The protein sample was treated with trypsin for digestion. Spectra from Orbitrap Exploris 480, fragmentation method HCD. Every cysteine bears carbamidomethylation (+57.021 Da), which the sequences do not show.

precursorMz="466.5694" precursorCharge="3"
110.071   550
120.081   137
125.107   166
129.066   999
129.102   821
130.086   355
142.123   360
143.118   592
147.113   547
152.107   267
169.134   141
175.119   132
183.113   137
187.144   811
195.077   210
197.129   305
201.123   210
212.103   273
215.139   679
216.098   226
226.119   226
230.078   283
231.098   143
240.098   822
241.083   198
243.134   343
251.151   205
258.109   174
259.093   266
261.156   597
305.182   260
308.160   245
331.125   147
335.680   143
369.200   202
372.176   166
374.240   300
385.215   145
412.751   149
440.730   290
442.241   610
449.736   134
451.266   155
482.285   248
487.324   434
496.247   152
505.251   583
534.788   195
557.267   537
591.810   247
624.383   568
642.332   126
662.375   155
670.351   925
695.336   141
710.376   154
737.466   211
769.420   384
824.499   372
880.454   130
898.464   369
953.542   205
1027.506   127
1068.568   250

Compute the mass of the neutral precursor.
1396.686 Da, found by subtracting 1.00728 from the m/z and multiplying the difference by 3.

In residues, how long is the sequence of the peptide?
Peptide length = 12 residues.

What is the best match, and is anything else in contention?
EQLEEVLDHGTK
Posterior probability: 99%
Next best: none in contention

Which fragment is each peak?
110.071: immonium H
129.102: y1-H2O
130.086: y1-NH3
147.113: y1
240.098: b2-H2O
241.083: b2-NH3
258.109: b2
305.182: y3
335.680: y6^2+
372.176: int LEE
385.215: y7^2+
440.730: y8-H2O^2+
442.241: y4
449.736: y8^2+
505.251: y9-H2O^2+
557.267: y5
670.351: y6
769.420: y7
880.454: y8-H2O
898.464: y8
1027.506: y9

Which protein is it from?
ATPase (GQ588_05535, A0A857DIX7), residues 10 to 21.